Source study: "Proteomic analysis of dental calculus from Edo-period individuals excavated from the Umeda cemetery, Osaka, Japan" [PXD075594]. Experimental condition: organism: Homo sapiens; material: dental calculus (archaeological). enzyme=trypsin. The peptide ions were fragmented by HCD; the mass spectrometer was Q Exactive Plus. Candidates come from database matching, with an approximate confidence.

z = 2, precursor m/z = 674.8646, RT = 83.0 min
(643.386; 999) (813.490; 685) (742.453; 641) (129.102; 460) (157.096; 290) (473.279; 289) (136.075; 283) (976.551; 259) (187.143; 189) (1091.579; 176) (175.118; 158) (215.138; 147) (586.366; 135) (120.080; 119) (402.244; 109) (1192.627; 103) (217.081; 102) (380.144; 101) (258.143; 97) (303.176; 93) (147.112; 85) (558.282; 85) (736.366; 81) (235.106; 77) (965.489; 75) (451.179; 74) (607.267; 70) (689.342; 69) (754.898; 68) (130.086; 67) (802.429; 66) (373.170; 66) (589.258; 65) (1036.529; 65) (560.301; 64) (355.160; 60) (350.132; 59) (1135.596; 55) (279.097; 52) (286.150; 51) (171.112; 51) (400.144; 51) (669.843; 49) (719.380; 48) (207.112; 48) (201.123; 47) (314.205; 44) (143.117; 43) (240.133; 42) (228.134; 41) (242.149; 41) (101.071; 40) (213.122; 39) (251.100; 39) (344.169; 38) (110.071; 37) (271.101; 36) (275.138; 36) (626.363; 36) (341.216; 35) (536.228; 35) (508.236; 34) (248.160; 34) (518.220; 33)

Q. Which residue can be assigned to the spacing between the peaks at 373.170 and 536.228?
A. Measured gap 163.058 versus residue mass 163.063: a match to tyrosine (Y).

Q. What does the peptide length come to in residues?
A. Length: 13 residues.

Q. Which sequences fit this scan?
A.
* GVTN(+0.98)YAVGLAVQR (99%)

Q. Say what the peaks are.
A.
- y1, 175.118
- y2, 303.176
- y3, 402.244
- y4, 473.279
- y5, 586.366
- y6, 643.386
- y7, 742.453
- y8, 813.490
- y9, 976.551
- y10, 1091.579
- y11, 1192.627
- b2, 157.096
- b3, 258.143
- b4, 373.170
- b5, 536.228
- b6, 607.267
- y2-NH3, 286.150
- y6-NH3, 626.363
- b3-H2O, 240.133
- b4-H2O, 355.160
- b5-H2O, 518.220
- b6-H2O, 589.258
- a2, 129.102
- a5, 508.236
- internal-AV-CO, 143.117
- internal-AV, 171.112
- internal-VT, 201.123
- internal-YA-CO, 207.112
- internal-TN(+0.98), 217.081
- internal-VQ, 228.134
- internal-YA, 235.106
- internal-GLA, 242.149
- internal-N(+0.98)Y-CO, 251.100
- internal-N(+0.98)Y, 279.097
- internal-AVGL, 341.216
- internal-N(+0.98)YA, 350.132
- internal-TN(+0.98)Y, 380.144
- internal-TN(+0.98)YA, 451.179
- imm Q, 101.071
- imm Y, 136.075

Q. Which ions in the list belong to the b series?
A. b2, b3, b4, b5 and b6.

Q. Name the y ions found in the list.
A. y1, y2, y3, y4, y5, y6, y7, y8, y9, y10 and y11.